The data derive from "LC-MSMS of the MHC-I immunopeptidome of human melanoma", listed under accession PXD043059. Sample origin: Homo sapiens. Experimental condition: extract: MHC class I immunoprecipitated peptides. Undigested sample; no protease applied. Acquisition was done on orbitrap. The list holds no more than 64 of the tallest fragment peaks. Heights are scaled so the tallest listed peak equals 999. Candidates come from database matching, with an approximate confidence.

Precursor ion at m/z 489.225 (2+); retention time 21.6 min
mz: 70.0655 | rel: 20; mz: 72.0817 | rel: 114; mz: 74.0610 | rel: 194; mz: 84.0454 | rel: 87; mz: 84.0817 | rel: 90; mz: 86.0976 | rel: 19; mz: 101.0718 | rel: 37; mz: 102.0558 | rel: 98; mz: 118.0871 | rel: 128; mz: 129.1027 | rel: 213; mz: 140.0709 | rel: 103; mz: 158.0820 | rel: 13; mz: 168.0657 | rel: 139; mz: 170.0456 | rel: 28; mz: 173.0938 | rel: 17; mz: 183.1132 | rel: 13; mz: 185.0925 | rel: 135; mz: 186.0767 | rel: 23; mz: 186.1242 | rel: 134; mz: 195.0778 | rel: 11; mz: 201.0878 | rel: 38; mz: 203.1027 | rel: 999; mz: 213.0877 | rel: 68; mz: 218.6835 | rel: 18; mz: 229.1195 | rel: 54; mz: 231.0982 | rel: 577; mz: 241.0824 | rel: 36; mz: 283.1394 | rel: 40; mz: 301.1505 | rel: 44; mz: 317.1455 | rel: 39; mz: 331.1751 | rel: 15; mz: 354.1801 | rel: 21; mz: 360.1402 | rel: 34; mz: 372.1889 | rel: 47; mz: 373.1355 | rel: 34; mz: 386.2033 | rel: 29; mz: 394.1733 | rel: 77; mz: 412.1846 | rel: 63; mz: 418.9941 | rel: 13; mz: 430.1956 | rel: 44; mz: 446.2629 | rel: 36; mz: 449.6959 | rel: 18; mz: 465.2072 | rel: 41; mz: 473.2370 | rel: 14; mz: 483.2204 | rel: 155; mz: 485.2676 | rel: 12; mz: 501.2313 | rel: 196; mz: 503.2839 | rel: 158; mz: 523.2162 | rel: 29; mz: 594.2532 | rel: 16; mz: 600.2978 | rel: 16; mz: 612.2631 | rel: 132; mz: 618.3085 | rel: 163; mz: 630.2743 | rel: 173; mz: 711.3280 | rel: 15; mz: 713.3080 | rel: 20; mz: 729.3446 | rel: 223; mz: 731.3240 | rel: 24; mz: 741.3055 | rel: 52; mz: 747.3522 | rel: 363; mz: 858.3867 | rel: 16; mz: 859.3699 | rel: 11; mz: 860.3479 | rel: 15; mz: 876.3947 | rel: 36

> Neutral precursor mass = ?
Using (m/z − 1.00728) × 2, the mass is 976.435 Da.

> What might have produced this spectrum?
TEEDGKAEV
Confidence in the match: very strong

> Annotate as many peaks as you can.
203.10 → a2
231.10 → b2
747.35 → y7
729.34 → y7-18
74.06 → a1
618.31 → y6
503.28 → y5
186.12 → int GK
118.09 → y1
72.08 → V immonium
102.06 → E immonium
84.08 → K-17 immonium
84.05 → E-18 immonium
213.09 → b2-18
229.12 → y2-18
372.19 → int DGKA
430.20 → int EDGK
301.15 → y6-17^2
201.09 → int AE
446.26 → y4
876.39 → y8
360.14 → b3
386.20 → int GKAE
731.32 → b7
713.31 → b7-18
173.09 → int AE-28
600.30 → y6-18
858.39 → y8-18
485.27 → y5-18
859.37 → y8-17

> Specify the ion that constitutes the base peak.
The m/z 203.1027 peak is a2, meaning the first 2 residues (TE), charge 1+, minus CO.

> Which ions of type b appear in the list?
b2, b3 and b7.

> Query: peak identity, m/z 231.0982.
Ion b2 is the peak at m/z 231.0982: the first 2 residues (TE), charge 1+.

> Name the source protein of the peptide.
A-kinase anchor protein 12 (AKAP12, Q02952), residues 337 to 345.